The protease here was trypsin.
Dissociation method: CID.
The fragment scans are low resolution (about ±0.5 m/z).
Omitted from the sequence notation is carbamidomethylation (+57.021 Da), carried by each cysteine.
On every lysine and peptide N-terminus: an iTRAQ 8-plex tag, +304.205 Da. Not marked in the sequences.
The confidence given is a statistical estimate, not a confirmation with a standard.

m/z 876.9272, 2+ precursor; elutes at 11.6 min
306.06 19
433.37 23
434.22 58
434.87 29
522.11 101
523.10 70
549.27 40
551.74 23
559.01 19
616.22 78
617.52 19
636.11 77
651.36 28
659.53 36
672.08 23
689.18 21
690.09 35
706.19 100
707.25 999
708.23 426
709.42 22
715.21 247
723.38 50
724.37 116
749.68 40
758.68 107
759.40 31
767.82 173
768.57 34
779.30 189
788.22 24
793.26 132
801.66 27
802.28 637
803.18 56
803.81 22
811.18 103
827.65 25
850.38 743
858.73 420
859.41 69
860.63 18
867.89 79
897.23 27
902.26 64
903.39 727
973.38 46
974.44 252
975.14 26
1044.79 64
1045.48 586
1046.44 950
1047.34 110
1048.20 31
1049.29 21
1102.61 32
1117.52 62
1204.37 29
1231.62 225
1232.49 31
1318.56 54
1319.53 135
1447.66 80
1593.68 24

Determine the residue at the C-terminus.
Leucine or isoleucine, i.e. L/I.

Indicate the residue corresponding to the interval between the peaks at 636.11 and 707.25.
Gap: 71.14 | Match: alanine (A) | Residue mass: 71.04

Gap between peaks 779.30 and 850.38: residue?
Here the gap is 71.08, a match for alanine (A) with its residue mass of 71.04.

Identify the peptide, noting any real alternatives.
EDSAPVAAGESESSL
Assignment confidence: 99%

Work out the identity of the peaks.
[(306.06, "y3"), (434.22, "b1"), (522.11, "y5"), (549.27, "b2"), (636.11, "b3"), (651.36, "y6"), (689.18, "b4-18"), (707.25, "b4"), (708.23, "y7"), (709.42, "y7 M+1"), (779.30, "y8"), (850.38, "y9"), (867.89, "precursor-18(2+)"), (903.39, "b6"), (974.44, "b7"), (1045.48, "b8"), (1046.44, "y11"), (1047.34, "y11 M+1"), (1102.61, "b9"), (1117.52, "y12"), (1204.37, "y13"), (1231.62, "b10"), (1232.49, "b10 M+1"), (1318.56, "b11"), (1319.53, "y14"), (1447.66, "b12"), (1593.68, "a14")]

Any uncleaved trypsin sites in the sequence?
No.

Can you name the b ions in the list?
b1, b2, b3, b4, b6, b7, b8, b9, b10, b11 and b12.